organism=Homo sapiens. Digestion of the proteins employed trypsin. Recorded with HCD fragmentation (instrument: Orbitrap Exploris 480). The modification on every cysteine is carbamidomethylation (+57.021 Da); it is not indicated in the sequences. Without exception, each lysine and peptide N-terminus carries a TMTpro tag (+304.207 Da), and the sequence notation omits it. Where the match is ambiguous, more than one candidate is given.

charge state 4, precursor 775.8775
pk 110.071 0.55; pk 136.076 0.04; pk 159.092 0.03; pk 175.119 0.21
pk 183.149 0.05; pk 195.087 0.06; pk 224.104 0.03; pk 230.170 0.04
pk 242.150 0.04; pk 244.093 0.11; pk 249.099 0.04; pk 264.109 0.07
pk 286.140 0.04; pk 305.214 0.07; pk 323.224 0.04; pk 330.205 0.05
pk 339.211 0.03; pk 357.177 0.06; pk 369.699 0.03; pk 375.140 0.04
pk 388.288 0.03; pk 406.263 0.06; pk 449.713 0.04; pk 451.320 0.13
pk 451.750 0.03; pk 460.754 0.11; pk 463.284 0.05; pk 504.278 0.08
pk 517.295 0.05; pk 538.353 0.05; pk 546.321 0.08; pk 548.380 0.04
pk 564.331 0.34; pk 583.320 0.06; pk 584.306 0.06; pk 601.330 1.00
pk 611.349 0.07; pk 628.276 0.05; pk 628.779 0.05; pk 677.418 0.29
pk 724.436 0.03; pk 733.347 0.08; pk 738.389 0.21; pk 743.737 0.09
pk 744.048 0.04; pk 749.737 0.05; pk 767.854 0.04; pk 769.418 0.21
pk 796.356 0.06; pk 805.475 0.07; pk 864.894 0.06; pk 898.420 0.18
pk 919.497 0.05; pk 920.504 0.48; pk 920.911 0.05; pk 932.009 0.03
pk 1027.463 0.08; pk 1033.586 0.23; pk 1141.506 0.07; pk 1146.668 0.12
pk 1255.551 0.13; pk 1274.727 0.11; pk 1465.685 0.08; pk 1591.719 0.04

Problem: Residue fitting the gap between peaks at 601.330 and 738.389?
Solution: The difference is 137.059, which corresponds to histidine (H), residue mass 137.059.

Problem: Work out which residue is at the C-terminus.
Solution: Arginine, R.

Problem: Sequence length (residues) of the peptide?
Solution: It contains 24 residues.

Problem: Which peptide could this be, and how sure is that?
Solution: TGTLQDLIQHGS(+79.97)PINNECHPSLER (prob. 99%)

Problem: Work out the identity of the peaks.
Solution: 601.330 [y5]; 110.071 [H immonium]; 920.504 [b6]; 564.331 [b3]; 677.418 [b4]; 1033.586 [b7]; 769.418 [b12-H3PO4 2+]; 738.389 [y6]; 175.119 [y1]; 898.420 [y7]; 1255.551 [y10]; 1146.668 [b8]; 1274.727 [b9]; 244.093 [int(QD)]; 733.347 [y12 2+]; 1027.463 [y8]; 504.278 [y4]; 1465.685 [y12]; 546.321 [b3-H2O]; 1141.506 [y9]; 305.214 [intact tag]; 805.475 [b5]; 864.894 [y15-H3PO4 2+]; 195.087 [int(HG)]; 583.320 [y5-H2O]; 406.263 [b1]; 584.306 [y5-NH3]; 357.177 [int(LQD)]; 628.779 [y10 2+ 13C]; 628.276 [y10 2+]; 463.284 [b2]; 1591.719 [y14-H3PO4]; 449.713 [y7 2+]; 767.854 [y13-H3PO4 2+]; 242.150 [int(LQ)]; 369.699 [y6 2+]

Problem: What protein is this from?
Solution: Protein TASOR 2 (TASOR2, Q5VWN6), residues 1014 to 1037.